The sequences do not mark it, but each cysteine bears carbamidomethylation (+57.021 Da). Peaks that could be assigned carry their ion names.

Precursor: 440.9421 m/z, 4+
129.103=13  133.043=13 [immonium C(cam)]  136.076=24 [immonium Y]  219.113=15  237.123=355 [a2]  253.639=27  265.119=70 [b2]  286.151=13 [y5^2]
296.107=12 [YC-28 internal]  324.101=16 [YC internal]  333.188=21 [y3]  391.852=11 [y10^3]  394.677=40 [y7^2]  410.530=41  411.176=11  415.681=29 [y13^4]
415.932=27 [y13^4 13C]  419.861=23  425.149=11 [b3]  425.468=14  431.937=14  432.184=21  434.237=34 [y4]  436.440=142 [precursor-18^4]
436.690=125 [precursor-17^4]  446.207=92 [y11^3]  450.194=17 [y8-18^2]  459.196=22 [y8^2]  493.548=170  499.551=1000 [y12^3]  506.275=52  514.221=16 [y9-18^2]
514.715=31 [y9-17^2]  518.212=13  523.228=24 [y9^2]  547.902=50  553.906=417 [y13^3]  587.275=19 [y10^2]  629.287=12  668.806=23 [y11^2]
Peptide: TYCYKQEGCHTASR (confidence 99%)
Mods: only the fixed ones | Molecular formula: C72H109N23O25S2 | Calculated mass: 1759.7406 Da | Precursor error: -0.8 ppm | Explained intensity: 85% | Cleavages seen: 10 of 13 | Observed mass: 1759.739 Da

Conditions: The sample: run type: standard. The peptide ions were fragmented by HCD. These are synthetic peptides, not a digest.